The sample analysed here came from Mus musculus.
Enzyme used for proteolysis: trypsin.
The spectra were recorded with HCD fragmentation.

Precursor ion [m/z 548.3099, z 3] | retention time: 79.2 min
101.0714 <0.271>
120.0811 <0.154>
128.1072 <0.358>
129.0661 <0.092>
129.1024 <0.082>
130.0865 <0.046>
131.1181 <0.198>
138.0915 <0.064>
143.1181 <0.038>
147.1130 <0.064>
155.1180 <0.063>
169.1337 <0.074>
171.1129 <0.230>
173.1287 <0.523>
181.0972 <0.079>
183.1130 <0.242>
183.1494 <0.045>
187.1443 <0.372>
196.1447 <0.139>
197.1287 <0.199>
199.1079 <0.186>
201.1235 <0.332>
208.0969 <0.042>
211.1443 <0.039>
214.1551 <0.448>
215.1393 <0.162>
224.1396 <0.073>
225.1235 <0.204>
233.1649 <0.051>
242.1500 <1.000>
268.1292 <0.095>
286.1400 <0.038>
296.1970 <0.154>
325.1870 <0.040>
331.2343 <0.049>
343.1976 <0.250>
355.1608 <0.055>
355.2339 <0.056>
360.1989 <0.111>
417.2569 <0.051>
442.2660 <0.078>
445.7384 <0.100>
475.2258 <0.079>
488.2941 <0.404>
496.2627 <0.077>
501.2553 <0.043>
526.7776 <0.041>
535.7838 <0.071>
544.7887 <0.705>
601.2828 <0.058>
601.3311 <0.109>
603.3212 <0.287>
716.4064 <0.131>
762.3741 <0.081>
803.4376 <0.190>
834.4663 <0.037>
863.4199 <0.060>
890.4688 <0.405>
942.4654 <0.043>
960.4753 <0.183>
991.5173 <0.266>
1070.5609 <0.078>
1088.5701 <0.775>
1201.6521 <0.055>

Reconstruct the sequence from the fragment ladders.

Converting the precursor at m/z 548.3099 (3+) to neutral mass gives 1641.908 Da.

Series: y; read from: C-terminus; start: water plus a proton (19.018):
y1 147.1130: +128.0952 = K
y3 417.2569: +270.1439 = a gap, perhaps N + R
y4 488.2941: +71.0372 = A
y5 603.3212: +115.0271 = D
y6 716.4064: +113.0852 = L/I
y7 803.4376: +87.0312 = S
y8 890.4688: +87.0312 = S
y9 991.5173: +101.0485 = T
y10 1088.5701: +97.0528 = P
y11 1201.6521: +113.0820 = L/I
Spacing between the final y ion and MH+: 441.26 = a stretch of undetermined residues

The b ions, taken from the N-terminus, build up from a proton (1.007):
b2 201.1235: +200.1162 = a gap, perhaps L/I + S, or T + V
b4 442.2660: +241.1425 = a gap, perhaps L/I + Q

These singly charged ions give only part of the sequence: {200.1162}{241.1425}LPTSSLDA{270.1439}K. Mass does not tell L from I, so L stands for either.

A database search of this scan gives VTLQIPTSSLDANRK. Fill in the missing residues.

200.1162 Da is VT, whose residues add up to 200.116.
241.1425 Da is LQ, whose residues add up to 241.143.
270.1439 Da is NR, whose residues add up to 270.144.
The whole peptide comes to 1641.905 Da, against 1641.908 measured.

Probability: 0.99
Fragment assignments: 147.1130 (y1), 417.2569 (y3), 488.2941 (y4), 603.3212 (y5), 716.4064 (y6), 803.4376 (y7), 890.4688 (y8), 445.7384 (y8++), 991.5173 (y9), 496.2627 (y9++), 1088.5701 (y10), 544.7887 (y10++), 1201.6521 (y11), 601.3311 (y11++), 201.1235 (b2), 442.2660 (b4), 129.1024 (y1-H2O), 130.0865 (y1-NH3), 1070.5609 (y10-H2O), 535.7838 (y10-H2O++), 183.1130 (b2-H2O), 296.1970 (b3-H2O), 173.1287 (a2), 171.1129 (internal PT-CO), 181.0972 (internal PT-H2O), 183.1494 (internal IP-CO), 187.1443 (internal TL-CO), 197.1287 (internal TL-H2O), 199.1079 (internal PT), 211.1443 (internal IP), 214.1551 (internal LQ-CO), 215.1393 (internal TL), 242.1500 (internal LQ), 268.1292 (internal PTS-H2O), 286.1400 (internal PTS), 325.1870 (internal TLQ-H2O), 343.1976 (internal TLQ), 355.2339 (internal LQI), 601.2828 (internal PTSSLD), 101.0714 (Imm-Q)